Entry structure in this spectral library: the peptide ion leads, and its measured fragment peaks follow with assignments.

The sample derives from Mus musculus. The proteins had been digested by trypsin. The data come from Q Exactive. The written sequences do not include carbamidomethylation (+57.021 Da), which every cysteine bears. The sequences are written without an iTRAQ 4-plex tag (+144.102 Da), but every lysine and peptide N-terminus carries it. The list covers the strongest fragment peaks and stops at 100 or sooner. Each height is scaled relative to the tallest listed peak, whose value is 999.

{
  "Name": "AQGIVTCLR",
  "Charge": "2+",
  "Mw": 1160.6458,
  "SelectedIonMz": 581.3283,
  "x": [101.071, 110.071, 112.087, 120.081, 129.102, 133.043, 136.076, 145.108, 145.114, 149.646, 155.082, 158.092, 159.092, 163.118, 171.113, 175.119, 185.128, 188.150, 207.138, 216.098, 216.146, 218.161, 226.118, 228.181, 230.198, 240.088, 244.177, 246.157, 255.145, 258.193, 260.136, 271.176, 272.172, 273.167, 274.188, 288.203, 291.215, 292.179, 303.120, 344.204, 345.224, 347.168, 364.194, 369.708, 370.208, 378.220, 386.252, 392.262, 401.226, 402.249, 404.299, 431.207, 438.283, 447.232, 450.189, 457.216, 472.322, 475.226, 486.316, 499.265, 503.368, 507.267, 508.249, 514.312, 532.256, 549.279, 560.318, 572.815, 574.405, 588.309, 613.381, 614.320, 648.352, 654.393, 658.390, 659.348, 670.356, 687.488, 689.360, 758.419, 760.407, 761.435, 782.952, 783.447, 802.452, 805.431, 818.457, 857.486, 874.445, 902.581, 903.502, 905.442, 912.023, 916.399, 929.494, 946.515, 973.528, 1016.587, 1017.445, 1017.543],
  "abundance": [71, 339, 49, 303, 45, 68, 256, 635, 80, 47, 74, 128, 48, 158, 50, 731, 51, 225, 54, 72, 140, 81, 49, 73, 78, 57, 62, 89, 60, 94, 237, 100, 129, 73, 58, 107, 999, 45, 230, 77, 48, 74, 60, 51, 54, 59, 46, 92, 199, 66, 575, 64, 59, 167, 111, 104, 70, 465, 46, 66, 259, 198, 86, 204, 58, 90, 128, 57, 425, 268, 84, 51, 193, 49, 65, 355, 47, 187, 45, 124, 59, 81, 45, 81, 54, 57, 294, 55, 60, 95, 232, 73, 48, 57, 93, 336, 56, 328, 57, 881],
  "annotation": ["Q immonium", "", "R-NH3 immonium", "", "", "C(cam) immonium", "", "tag ion", "", "", "", "y1-NH3", "", "", "", "y1", "", "a1", "", "", "b1", "", "", "", "", "", "", "", "", "", "", "y2-NH3", "", "", "", "y2", "", "", "", "b2", "", "", "", "", "", "", "", "", "b3", "", "", "y3-NH3", "", "", "", "", "", "", "a4", "", "", "", "", "b4", "y4-NH3", "y4", "", "prec-NH3²⁺", "", "", "b5", "", "y5", "", "", "", "", "", "", "", "", "y6", "", "", "", "", "y7", "", "b7", "", "", "", "", "", "y8-NH3", "y8", "", "", "", ""]
}
Conf.: secure, 99%

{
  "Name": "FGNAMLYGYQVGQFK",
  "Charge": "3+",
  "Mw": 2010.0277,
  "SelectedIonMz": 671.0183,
  "x": [101.071, 104.053, 110.071, 119.049, 120.081, 133.043, 136.076, 145.108, 159.092, 169.060, 175.119, 181.097, 183.113, 186.087, 193.097, 200.140, 221.092, 228.134, 228.183, 230.198, 231.112, 243.134, 245.076, 249.160, 258.193, 274.669, 285.155, 291.215, 292.129, 292.179, 295.181, 344.714, 345.226, 349.150, 354.202, 358.160, 407.206, 416.298, 416.744, 426.283, 435.248, 438.283, 444.294, 448.215, 451.244, 463.242, 474.773, 506.284, 515.332, 533.276, 534.279, 538.801, 548.330, 549.315, 550.315, 559.297, 566.341, 572.353, 577.259, 588.326, 589.310, 595.344, 606.336, 616.303, 622.363, 623.363, 634.279, 637.325, 643.427, 648.293, 660.296, 661.351, 664.321, 665.320, 675.339, 678.306, 679.360, 688.424, 722.432, 750.410, 762.375, 773.381, 777.408, 778.404, 787.492, 791.390, 792.443, 833.466, 850.489, 863.412, 904.472, 913.469, 941.469, 978.506, 998.489, 1070.581, 1133.557, 1148.541, 1161.554, 1197.605],
  "abundance": [74, 32, 59, 31, 56, 28, 999, 123, 30, 24, 98, 47, 44, 61, 194, 33, 85, 24, 38, 35, 24, 41, 27, 23, 71, 22, 35, 475, 78, 28, 82, 29, 75, 33, 23, 34, 31, 90, 24, 50, 23, 440, 120, 73, 166, 192, 32, 116, 117, 28, 799, 65, 37, 120, 133, 39, 58, 409, 67, 28, 36, 22, 55, 21, 21, 602, 24, 161, 54, 26, 111, 36, 25, 770, 28, 133, 109, 21, 280, 83, 38, 58, 28, 542, 23, 172, 28, 104, 51, 58, 47, 38, 136, 31, 252, 50, 26, 36, 23, 66],
  "annotation": ["Q immonium", "M immonium", "", "", "F immonium", "", "Y immonium", "tag ion", "", "", "", "", "", "int(NA)", "int(YG-CO)", "int(QV-CO)", "int(YG)", "int(QV)", "", "", "", "", "", "", "", "", "int(QVG)", "y1", "int(YQ)", "b1", "", "", "", "int(GYQ)", "", "", "", "", "", "", "a3", "y2", "", "", "", "b3", "", "a4", "", "", "b4", "", "y3-H2O", "y3-NH3", "", "", "y3", "", "", "", "", "", "y4-NH3", "", "", "y4", "", "a5", "", "b5-NH3", "", "", "", "b5", "", "", "", "", "y5", "a6", "", "", "", "b6", "", "", "", "y6-NH3", "y6", "", "", "a7", "b7", "", "b8", "y8", "a9", "", "b9", ""]
}
Conf.: secure, 99%

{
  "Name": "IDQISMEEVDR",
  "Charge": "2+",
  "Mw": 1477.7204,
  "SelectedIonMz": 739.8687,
  "x": [101.071, 110.071, 112.087, 120.081, 136.076, 143.109, 145.108, 158.092, 163.119, 175.119, 178.212, 216.146, 226.118, 230.198, 231.157, 242.149, 244.093, 258.108, 258.193, 259.093, 259.152, 261.090, 269.088, 273.119, 287.098, 287.184, 290.145, 291.215, 308.173, 339.093, 348.121, 350.133, 357.176, 372.187, 372.273, 373.220, 388.267, 389.213, 390.132, 390.247, 394.221, 400.268, 404.298, 421.257, 422.216, 468.270, 469.289, 473.286, 477.165, 501.279, 518.257, 523.263, 551.258, 567.338, 580.284, 586.368, 590.267, 591.253, 608.280, 614.368, 626.290, 663.322, 683.384, 701.397, 711.325, 729.399, 733.365, 778.339, 800.438, 814.423, 865.370, 913.524, 952.505, 959.531, 961.479, 978.457, 1012.588, 1088.506, 1089.490, 1106.513, 1147.620, 1204.520, 1221.540, 1236.685, 1333.702, 1334.623],
  "abundance": [17, 46, 12, 13, 34, 13, 243, 31, 12, 232, 13, 12, 20, 27, 67, 13, 23, 11, 33, 20, 505, 16, 17, 30, 13, 31, 13, 57, 19, 13, 17, 24, 19, 12, 20, 109, 21, 39, 12, 30, 129, 27, 21, 14, 169, 15, 12, 26, 26, 110, 54, 100, 290, 11, 20, 20, 14, 51, 999, 19, 11, 35, 24, 23, 64, 11, 11, 22, 22, 13, 115, 37, 10, 12, 13, 71, 20, 18, 46, 71, 11, 14, 104, 10, 41, 82],
  "annotation": ["Q immonium", "", "R-NH3 immonium", "", "", "", "tag ion", "y1-NH3", "", "y1", "", "", "", "a1", "", "", "", "", "b1", "", "", "", "", "y2-NH3", "", "", "y2", "", "", "", "int(SME)", "", "int(DQI)", "y3-NH3", "", "b2", "", "y3", "int(MEE)", "", "", "", "", "", "", "", "", "a3", "int(SMEE)", "b3", "y4", "", "", "", "", "a4", "", "", "", "b4", "", "", "b5-H2O", "b5", "", "", "", "y6", "", "b6-H2O", "y7", "", "", "", "b7", "y8", "", "y9-H2O", "y9-NH3", "y9", "", "y10-NH3", "y10", "", "", ""]
}
Conf.: secure, 99%